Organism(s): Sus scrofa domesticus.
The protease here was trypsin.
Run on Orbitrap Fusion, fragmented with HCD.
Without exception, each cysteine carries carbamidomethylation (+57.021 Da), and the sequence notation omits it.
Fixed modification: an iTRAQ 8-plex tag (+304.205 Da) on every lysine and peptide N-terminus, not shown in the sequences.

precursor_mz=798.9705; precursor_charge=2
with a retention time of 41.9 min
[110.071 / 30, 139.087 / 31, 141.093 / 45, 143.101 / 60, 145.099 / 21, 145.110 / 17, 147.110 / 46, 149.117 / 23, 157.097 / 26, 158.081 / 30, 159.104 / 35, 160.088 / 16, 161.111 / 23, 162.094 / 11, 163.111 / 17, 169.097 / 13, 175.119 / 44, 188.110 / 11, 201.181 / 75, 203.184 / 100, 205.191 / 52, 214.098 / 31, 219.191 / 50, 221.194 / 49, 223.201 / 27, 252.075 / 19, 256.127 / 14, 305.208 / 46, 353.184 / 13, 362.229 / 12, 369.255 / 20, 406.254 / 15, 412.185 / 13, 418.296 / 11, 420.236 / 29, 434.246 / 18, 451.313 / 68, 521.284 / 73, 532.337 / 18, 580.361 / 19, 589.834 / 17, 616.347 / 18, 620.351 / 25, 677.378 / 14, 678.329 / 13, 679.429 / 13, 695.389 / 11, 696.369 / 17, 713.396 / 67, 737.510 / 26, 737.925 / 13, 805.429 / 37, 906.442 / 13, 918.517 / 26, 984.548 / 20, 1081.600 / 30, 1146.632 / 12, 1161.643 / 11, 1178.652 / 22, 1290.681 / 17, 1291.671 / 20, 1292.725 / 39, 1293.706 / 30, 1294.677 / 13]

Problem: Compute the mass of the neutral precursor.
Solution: It is 1595.926 Da, since (m/z − 1.00728) × 2 gives that value.

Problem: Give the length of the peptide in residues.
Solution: A total of 9 residues.

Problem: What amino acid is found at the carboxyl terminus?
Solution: K, that is, lysine.

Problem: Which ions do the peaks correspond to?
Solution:
406.25	b1+
451.31	y1+
521.28	b2+
580.36	y2+
620.35	b3+
677.38	b4+
679.43	y3+
805.43	b5+
918.52	b6+
1146.63	b8+

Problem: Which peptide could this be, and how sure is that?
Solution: TDVGQLVEK [0.99]

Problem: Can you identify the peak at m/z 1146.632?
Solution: m/z 1146.632 is b8+: the first 8 residues (TDVGQLVE), charge 1+.

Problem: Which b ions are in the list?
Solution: b1, b2, b3, b4, b5, b6 and b8.

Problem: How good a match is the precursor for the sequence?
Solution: The error is -5.0 ppm relative to the theoretical m/z of 798.9745.

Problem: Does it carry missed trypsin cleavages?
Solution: No.